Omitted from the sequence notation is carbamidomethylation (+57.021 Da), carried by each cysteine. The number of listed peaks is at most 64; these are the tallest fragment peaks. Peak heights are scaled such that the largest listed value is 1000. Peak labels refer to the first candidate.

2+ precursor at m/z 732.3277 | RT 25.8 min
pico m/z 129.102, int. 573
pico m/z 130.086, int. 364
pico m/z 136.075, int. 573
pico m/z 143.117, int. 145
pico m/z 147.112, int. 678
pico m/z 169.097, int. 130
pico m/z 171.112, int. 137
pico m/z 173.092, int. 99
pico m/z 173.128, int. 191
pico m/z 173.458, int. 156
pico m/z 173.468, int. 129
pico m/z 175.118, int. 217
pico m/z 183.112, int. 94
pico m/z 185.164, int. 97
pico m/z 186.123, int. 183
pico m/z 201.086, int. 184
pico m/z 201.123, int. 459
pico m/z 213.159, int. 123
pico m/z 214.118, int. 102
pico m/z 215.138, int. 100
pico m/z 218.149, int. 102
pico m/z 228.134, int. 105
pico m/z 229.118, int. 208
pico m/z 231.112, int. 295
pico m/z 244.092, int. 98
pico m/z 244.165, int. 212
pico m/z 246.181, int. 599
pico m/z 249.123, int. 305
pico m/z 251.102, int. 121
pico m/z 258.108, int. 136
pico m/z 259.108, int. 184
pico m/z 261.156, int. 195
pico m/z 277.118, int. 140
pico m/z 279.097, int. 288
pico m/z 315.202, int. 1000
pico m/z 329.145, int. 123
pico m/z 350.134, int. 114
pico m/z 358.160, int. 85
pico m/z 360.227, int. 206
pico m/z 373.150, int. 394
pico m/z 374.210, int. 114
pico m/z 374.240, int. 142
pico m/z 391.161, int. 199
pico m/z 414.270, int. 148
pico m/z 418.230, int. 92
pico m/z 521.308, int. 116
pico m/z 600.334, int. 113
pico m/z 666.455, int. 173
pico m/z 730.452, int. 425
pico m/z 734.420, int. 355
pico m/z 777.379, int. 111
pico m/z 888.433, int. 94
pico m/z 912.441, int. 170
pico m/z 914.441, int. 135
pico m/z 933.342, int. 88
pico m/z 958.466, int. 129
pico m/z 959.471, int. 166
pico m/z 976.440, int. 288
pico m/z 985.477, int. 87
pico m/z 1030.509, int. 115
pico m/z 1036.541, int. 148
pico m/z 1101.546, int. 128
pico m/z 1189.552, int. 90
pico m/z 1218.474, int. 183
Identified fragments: y1 at 147.112, y2 at 246.181, y1-H2O at 129.102, immonium Y at 136.075, y1-NH3 at 130.086, b2 at 279.097, b11 at 1218.474, y8 at 914.441, a2 at 251.102, b3 at 350.134, y7 at 777.379, y4 at 418.230, b8 at 933.342, y9 at 985.477
Top candidate: YDAEAHDMIGDVK [0.99]
Mods: none; Calculated mass: 1462.6398 Da; Explained intensity: 30%; Neutral mass: 1462.641 Da; Residues the ladder does not order: Y1-D2, D7-M8, G10-D11

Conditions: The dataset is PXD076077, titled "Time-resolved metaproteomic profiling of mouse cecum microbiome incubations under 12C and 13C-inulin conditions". The digest was prepared with trypsin. Fragmentation: HCD; instrument: Orbitrap Fusion.